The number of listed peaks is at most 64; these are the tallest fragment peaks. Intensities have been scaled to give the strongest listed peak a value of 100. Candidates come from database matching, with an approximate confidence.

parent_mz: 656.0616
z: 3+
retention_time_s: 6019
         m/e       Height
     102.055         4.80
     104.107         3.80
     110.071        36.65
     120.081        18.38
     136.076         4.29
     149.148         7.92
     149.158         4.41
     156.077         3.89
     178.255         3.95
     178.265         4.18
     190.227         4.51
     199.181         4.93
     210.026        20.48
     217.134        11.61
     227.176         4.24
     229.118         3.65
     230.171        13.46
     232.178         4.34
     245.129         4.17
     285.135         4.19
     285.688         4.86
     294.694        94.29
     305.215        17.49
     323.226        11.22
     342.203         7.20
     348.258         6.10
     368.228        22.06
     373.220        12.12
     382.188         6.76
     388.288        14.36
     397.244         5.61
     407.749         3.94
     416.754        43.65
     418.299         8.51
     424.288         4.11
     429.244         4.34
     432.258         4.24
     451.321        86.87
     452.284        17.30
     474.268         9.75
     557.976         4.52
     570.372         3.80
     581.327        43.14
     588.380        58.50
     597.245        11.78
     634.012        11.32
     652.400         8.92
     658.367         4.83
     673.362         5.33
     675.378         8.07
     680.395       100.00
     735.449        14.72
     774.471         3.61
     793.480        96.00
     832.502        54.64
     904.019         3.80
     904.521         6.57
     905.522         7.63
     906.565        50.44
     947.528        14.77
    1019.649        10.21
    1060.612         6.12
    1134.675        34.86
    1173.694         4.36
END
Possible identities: {"[+304.2071]-FEVILIDPFHK[+304.2071]": "firm, 99%"}
Modifications: a TMTpro tag on the N-terminus and a TMTpro tag on K11 | Formula: C83[13C]14H150N16[15N]4O22 | Theoretical neutral mass: 1965.1585 Da | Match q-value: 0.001 | Protein: Large ribosomal subunit protein eL15 (Rpl15, Q9CZM2) | Location: 130-140 | Organism: Mus musculus | Stretches of unproven order: none
Peak annotations:
mz,ion
451.321,y1
588.380,y2
294.694,y2^2
735.449,y3
368.228,y3^2
832.502,y4
416.754,y4^2
947.528,y5
474.268,y5^2
1060.612,y6
1173.694,y7
452.284,b1
581.327,b2
680.395,b3
793.480,b4
906.565,b5
1019.649,b6
1134.675,b7
570.372,y2-18
424.288,a1
652.400,a3
199.181,int(IL-28)
217.134,int(PF-28)
227.176,int(IL)
229.118,int(EV)
245.129,int(PF)
285.135,int(FH)
342.203,int(EVI)
382.188,int(PFH)
102.055,immonium E
110.071,immonium H
120.081,immonium F
305.215,cleaved tag

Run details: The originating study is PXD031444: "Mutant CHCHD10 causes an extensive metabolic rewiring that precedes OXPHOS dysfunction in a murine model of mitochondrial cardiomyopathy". The sample was sourced from Mus musculus. Sample details: material: heart. Digestion enzyme: trypsin. The peptide ions were fragmented by HCD; the mass spectrometer was Orbitrap Fusion Lumos.